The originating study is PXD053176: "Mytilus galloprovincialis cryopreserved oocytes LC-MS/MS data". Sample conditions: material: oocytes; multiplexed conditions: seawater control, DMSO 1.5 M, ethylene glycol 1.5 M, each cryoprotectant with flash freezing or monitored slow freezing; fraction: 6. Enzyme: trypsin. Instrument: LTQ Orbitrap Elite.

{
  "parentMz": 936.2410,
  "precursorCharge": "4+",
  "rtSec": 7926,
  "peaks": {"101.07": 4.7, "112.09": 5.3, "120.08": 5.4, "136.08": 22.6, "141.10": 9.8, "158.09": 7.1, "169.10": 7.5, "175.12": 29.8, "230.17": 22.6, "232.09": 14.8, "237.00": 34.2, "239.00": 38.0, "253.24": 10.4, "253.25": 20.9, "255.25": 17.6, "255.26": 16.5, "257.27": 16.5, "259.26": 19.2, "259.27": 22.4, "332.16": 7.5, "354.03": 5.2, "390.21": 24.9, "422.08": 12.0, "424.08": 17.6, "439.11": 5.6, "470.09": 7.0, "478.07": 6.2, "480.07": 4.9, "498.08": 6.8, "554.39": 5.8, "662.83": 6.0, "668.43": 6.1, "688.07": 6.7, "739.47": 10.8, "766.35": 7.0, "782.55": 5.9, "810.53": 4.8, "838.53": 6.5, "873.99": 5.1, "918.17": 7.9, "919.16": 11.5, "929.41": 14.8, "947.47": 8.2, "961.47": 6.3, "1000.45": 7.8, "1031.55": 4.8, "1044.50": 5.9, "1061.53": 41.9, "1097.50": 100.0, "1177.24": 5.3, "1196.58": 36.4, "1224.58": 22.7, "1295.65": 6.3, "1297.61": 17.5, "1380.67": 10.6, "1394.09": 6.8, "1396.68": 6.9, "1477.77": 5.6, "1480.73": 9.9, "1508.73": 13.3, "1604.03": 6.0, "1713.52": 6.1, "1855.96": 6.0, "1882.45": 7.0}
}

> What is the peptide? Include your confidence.
- (tmt)-MRETAENYVGQPVK(tmt)NAVVTVPAYFNDSQR, 0.99

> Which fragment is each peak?
1097.50: y9, 1061.53: b7, 1196.58: y10, 175.12: y1, 390.21: y3, 1224.58: b8, 230.17: tag ion, 136.08: immonium Y, 1297.61: y11, 929.41: y7, 1508.73: b11, 739.47: internal PVK(tmt)NA, 1380.67: b10, 141.10: internal PA-CO, 947.47: b6, 1000.45: y8, 169.10: internal PA, 332.16: internal PAY, 158.09: y1-NH3, 766.35: y6, 1396.68: y12, 838.53: internal PVK(tmt)NAV, 668.43: internal PVK(tmt)N, 1044.50: b7-NH3, 554.39: internal PVK(tmt), 120.08: immonium F, 112.09: immonium R-NH3, 1031.55: b14 2+, 101.07: immonium Q

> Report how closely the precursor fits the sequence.
Calculation gives m/z 936.2410, hence an error of 0.0 ppm.